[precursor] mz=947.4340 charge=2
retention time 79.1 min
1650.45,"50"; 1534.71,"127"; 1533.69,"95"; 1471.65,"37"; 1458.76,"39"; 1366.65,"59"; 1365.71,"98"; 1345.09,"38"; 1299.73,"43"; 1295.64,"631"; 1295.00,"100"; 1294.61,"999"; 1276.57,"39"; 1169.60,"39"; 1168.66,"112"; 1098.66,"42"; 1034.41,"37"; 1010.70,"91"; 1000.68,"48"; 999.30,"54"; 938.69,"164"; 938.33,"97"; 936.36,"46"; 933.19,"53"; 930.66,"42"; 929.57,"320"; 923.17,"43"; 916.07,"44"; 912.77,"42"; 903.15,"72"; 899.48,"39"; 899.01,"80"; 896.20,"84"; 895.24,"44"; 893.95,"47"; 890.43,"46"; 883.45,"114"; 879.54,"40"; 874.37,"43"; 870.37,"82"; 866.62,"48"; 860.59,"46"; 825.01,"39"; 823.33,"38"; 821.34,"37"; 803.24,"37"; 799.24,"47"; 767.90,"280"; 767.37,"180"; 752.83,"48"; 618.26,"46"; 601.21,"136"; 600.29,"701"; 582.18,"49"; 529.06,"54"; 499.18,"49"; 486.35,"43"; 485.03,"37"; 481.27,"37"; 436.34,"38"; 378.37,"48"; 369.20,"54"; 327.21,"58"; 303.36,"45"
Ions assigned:
b6 529.06
b7-H2O 582.18
b7 600.29
b7 M+1 601.21
y15(2+) 767.37
y16(2+) 825.01
y17(2+) 860.59
y8 870.37
p-H2O(2+) 938.69
y9 999.30
y10 1098.66
y12-H2O 1276.57
y12 1294.61
y13 1365.71
y13 M+1 1366.65
y15 1533.69
Peptide call: SSADPAAPVVEFTSDSADK, probability 0.90
PTMs: none; Chemical formula: C80H124N20O33; Monoisotopic mass: 1892.8640 Da; Precursor error: -5.6 ppm; Matched intensity: 44%; Bond coverage: 8 of 18; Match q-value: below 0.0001; Protein match: xanthine dehydrogenase (AB1Y20_010508, A0AB34ISG0); Position in protein: 203-221; Organism: Prymnesium parvum; Measured neutral mass: 1892.853 Da; Stretches of unproven order: P5-A6, P8-V9, F12-K19

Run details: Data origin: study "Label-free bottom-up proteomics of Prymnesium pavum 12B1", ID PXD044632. Taxonomy: Prymnesium parvum. Sample conditions: strain: 12B1; material: lyophilized cell pellet; extract: tryptic peptides (urea/SDS lysate). Proteins were digested with trypsin. Fragmentation: CID; instrument: Orbitrap Fusion. Fragment masses are of low resolution, good to about 0.5 m/z.